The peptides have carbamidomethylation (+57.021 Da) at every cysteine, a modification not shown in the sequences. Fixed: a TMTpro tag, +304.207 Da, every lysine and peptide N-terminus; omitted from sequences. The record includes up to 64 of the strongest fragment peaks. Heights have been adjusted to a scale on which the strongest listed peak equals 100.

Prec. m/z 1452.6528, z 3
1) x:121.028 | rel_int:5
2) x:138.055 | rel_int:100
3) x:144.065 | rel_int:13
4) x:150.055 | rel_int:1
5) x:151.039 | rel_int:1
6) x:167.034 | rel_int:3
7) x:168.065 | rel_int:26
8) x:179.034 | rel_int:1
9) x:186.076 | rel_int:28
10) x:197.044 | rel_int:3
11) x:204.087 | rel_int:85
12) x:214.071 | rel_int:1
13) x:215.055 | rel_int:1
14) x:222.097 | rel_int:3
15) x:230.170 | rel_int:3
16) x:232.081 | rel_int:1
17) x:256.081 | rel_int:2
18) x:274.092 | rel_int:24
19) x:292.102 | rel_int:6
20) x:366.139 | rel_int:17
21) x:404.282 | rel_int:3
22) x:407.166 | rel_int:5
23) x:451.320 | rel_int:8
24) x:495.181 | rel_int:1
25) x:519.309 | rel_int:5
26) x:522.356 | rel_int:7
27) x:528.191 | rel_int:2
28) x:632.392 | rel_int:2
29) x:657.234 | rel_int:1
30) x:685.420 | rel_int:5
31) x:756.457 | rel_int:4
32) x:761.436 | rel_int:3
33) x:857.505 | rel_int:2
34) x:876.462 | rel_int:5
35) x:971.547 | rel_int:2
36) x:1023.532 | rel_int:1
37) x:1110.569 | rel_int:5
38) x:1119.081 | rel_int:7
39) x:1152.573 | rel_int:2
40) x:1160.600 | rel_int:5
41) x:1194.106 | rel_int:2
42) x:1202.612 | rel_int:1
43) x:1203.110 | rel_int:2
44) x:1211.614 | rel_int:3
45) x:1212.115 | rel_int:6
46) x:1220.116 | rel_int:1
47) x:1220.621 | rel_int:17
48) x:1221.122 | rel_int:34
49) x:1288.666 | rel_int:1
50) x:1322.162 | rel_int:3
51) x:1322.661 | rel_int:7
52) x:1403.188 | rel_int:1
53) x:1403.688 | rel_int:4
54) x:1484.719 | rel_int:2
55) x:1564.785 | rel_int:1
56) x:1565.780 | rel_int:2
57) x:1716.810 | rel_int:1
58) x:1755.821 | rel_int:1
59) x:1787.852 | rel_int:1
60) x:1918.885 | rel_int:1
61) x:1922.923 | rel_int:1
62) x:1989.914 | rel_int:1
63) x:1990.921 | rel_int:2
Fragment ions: 451.320 -> y_1+ +K, 522.356 -> y_2+ +A, 685.420 -> y_3+ +Y, 756.457 -> y_4+ +A, 857.505 -> y_5+ +T, 971.547 -> y_6+ +N, 404.282 -> b_1+ +V, 519.309 -> b_2+ +D, 632.392 -> b_3+ +L, 761.436 -> b_4+ +E, 876.462 -> b_5+ +D, 1023.532 -> b_6+ +F, 1152.573 -> b_7+ +E, 138.055 -> HexNAc fragment oxonium, 144.065 -> HexNAc fragment oxonium, 168.065 -> HexNAc-2H2O oxonium, 186.076 -> HexNAc-H2O oxonium, 204.087 -> HexNAc oxonium, 274.092 -> NeuAc-H2O oxonium, 292.102 -> NeuAc oxonium, 366.139 -> HexHexNAc oxonium, 528.191 -> Hex2HexNAc oxonium, 657.234 -> HexHexNAcNeuAc oxonium, 1119.081 -> Y0++, 1220.621 -> Y1++, 1322.162 -> Y2++, 1403.188 -> Y3++, 1221.122 -> Y1++ isotope, 1322.661 -> Y2++ isotope, 1403.688 -> Y3++ isotope
Peptide: VDLEDFEN[+2116.7564]NTAYAK picked at isotope +2
Estimated probability: 0.90
PTMs: an N-glycan of composition HexNAc5Hex5NeuAc1 on N8; Molecular formula: C168[13C]14H287N25[15N]4O91; Theoretical neutral mass: 4352.9073 Da; Cleavages seen: 13 of 13; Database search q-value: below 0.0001; Protein: Microfibril-associated glycoprotein 4 (MFAP4, P55083); Stretches of unproven order: none

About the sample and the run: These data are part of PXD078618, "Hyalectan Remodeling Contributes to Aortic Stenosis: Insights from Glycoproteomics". Taxonomy: Homo sapiens. Experimental condition: material: aortic valve leaflet; extract: guanidine HCl extract, glycopeptide enriched (HILIC-Z); multiplexed groups: control valve, noncalcified and calcified regions of diseased valve, pooled reference. Protease for the digest: trypsin. The measurements used Orbitrap Ascend as the mass spectrometer and HCD for fragmentation.